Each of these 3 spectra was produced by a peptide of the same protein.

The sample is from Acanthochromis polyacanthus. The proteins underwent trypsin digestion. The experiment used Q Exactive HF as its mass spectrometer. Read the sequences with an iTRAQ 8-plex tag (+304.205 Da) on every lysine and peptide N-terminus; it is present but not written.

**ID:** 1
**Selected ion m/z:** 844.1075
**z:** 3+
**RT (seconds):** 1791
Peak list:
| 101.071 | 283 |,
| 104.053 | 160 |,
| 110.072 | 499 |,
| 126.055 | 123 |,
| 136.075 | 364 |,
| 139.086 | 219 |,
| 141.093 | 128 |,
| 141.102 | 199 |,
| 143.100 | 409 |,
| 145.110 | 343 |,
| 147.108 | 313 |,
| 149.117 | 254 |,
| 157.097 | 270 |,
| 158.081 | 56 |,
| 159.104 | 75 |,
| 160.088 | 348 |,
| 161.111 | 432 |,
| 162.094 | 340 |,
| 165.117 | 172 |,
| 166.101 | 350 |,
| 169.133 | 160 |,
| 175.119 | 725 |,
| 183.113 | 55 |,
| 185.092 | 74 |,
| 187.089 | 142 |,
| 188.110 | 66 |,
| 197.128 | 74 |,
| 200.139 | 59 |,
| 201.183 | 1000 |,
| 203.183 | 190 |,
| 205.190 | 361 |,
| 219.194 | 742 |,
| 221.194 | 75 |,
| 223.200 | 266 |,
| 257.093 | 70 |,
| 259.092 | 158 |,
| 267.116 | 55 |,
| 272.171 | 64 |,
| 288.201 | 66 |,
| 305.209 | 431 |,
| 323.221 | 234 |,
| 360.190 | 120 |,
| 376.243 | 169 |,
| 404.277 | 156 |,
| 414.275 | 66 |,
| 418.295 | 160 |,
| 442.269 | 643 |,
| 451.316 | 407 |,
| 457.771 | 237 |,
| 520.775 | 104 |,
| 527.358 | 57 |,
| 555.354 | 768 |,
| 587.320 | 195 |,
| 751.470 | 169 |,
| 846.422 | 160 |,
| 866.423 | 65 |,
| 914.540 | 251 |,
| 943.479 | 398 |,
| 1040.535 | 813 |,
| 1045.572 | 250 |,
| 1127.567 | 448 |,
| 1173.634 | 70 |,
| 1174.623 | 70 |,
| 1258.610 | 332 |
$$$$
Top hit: HLPVYMQVMSPPSVQEVER, 99%
Peak annotations: 101.071 [imm. Q] | 104.053 [imm. M] | 110.072 [imm. H] | 136.075 [imm. Y] | 157.097 [int. SP-CO] | 169.133 [int. PV-CO] | 175.119 [y1] | 185.092 [int. SP] | 197.128 [int. PV] | 305.209 [tag ion] | 360.190 [int. PVY] | 376.243 [b4++] | 414.275 [a1] | 442.269 [b1] | 457.771 [b5++] | 520.775 [y9++] | 527.358 [a2] | 555.354 [b2] | 587.320 [b7++] | 751.470 [b4] | 846.422 [y7] | 914.540 [b5] | 943.479 [y8] | 1040.535 [y9] | 1045.572 [b6] | 1127.567 [y10] | 1173.634 [b7] | 1258.610 [y11]

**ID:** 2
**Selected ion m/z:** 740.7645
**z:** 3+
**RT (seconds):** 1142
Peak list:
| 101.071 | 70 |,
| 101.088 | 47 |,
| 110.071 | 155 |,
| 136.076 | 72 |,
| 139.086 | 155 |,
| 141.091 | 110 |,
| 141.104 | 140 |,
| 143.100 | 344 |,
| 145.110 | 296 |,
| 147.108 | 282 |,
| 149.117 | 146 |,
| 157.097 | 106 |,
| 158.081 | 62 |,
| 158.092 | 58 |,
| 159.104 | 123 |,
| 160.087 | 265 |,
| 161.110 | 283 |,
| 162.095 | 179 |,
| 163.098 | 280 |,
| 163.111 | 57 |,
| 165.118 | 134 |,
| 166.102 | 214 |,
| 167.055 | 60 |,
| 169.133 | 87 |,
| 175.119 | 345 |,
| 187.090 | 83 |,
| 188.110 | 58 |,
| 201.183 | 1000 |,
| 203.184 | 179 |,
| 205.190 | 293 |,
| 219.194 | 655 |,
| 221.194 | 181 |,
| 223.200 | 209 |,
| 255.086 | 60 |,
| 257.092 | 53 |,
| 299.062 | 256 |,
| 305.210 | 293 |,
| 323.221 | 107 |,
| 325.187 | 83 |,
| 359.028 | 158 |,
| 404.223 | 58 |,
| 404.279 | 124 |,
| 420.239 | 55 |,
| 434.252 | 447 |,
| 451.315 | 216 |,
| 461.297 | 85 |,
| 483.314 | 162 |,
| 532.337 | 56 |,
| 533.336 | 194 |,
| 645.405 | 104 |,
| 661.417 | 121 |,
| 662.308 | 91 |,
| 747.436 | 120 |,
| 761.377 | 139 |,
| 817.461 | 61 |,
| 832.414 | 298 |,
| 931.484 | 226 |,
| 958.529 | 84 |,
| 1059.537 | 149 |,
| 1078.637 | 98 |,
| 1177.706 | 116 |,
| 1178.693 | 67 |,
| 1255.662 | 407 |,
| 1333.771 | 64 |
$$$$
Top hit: EVKPVQVAVEEQTR, 99%
Peak annotations: 101.071 [imm. Q] | 158.092 [y1-NH3] | 175.119 [y1] | 305.210 [tag ion] | 325.187 [int. PVQ] | 404.223 [y3] | 434.252 [b1] | 483.314 [b3++] | 645.405 [b6++] | 662.308 [y5] | 761.377 [y6] | 832.414 [y7] | 931.484 [y8] | 1059.537 [y9] | 1255.662 [y11]

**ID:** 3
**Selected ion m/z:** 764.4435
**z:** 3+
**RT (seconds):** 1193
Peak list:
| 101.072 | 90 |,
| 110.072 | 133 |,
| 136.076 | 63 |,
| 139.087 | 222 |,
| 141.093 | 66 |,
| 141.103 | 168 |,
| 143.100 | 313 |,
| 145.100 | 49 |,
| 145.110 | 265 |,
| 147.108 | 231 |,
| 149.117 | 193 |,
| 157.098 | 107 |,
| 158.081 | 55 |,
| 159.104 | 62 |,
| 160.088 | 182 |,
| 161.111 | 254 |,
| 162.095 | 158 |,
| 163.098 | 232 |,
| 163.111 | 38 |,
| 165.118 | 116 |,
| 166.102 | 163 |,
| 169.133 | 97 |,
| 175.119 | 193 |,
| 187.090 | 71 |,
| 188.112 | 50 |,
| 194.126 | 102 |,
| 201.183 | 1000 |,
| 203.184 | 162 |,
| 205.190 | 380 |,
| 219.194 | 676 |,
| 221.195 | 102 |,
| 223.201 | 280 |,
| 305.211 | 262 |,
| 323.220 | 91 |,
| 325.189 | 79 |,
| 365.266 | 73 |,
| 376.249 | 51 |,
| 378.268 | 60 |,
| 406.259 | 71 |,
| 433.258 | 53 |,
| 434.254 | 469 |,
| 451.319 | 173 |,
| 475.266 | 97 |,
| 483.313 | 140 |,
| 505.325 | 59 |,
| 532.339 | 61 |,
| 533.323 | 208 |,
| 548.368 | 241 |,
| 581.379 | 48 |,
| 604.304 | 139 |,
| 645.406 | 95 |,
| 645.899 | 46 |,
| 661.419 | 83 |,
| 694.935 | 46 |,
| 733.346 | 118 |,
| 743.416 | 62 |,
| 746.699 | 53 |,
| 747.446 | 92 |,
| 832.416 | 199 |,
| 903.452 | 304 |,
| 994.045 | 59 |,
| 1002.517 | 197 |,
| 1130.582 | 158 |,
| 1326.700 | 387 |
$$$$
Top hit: EVKPVQVAVEEQTRA, 99%
Peak annotations: 101.072 [imm. Q] | 305.211 [tag ion] | 325.189 [int. PVQ] | 406.259 [a1] | 434.254 [b1] | 475.266 [y4] | 483.313 [b3++] | 505.325 [a2] | 533.323 [b2] | 581.379 [b5++] | 604.304 [y5] | 645.406 [b6++] | 694.935 [b7++] | 733.346 [y6] | 832.416 [y7] | 903.452 [y8] | 1002.517 [y9] | 1130.582 [y10] | 1326.700 [y12]

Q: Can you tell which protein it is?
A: Translocase of inner mitochondrial membrane 29 (A0A3Q1GN89).

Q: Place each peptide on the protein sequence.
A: HLPVYMQVMSPPSVQEVER (195-213), EVKPVQVAVEEQTR (243-256), EVKPVQVAVEEQTRA (243-257).

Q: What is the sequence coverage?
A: 13%, that is 34 of 257 residues.